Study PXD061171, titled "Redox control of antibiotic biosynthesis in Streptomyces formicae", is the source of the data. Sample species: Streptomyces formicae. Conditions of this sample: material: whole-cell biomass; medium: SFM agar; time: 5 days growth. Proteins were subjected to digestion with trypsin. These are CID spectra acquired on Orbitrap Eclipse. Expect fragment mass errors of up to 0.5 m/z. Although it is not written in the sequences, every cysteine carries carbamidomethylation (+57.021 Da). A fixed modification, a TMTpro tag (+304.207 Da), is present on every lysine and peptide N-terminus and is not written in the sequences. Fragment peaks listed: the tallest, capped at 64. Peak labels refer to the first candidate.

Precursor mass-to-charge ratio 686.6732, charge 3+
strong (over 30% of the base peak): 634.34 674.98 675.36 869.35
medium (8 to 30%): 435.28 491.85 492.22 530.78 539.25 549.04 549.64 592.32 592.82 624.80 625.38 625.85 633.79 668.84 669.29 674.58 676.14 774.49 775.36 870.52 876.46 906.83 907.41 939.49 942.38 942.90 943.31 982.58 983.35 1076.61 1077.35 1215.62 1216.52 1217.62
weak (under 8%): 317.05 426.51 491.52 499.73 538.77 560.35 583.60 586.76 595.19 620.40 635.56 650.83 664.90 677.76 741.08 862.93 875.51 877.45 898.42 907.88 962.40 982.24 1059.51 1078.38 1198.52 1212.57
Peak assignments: 317.05 [y3], 560.35 [y5], 674.98 [y6], 774.49 [y7], 875.51 [y8], 962.40 [y9], 1076.61 [y10], 538.77 [y10++], 595.19 [y11++], 539.25 [b2], 869.35 [b6], 982.58 [b7], 549.04 [b8++], 592.32 [b9++], 906.83 [b15++], 942.90 [b16++], 1059.51 [y10-NH3], 650.83 [y12-H2O++], 633.79 [b10-H2O++], 741.08 [b12-H2O++], 870.52 [b6 isotope]
Peptide: YAGSGEINSTVDDQAAR (confidence 99%)
Mods: only the fixed ones
Monoisotopic mass: 2056.9986 Da
Share of listed intensity explained: 36%
Cleavages seen: 11 of 16
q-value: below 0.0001
Organism: Streptomyces formicae
Residues the ladder does not order: Y1-A2, G3-E6, D13-Q14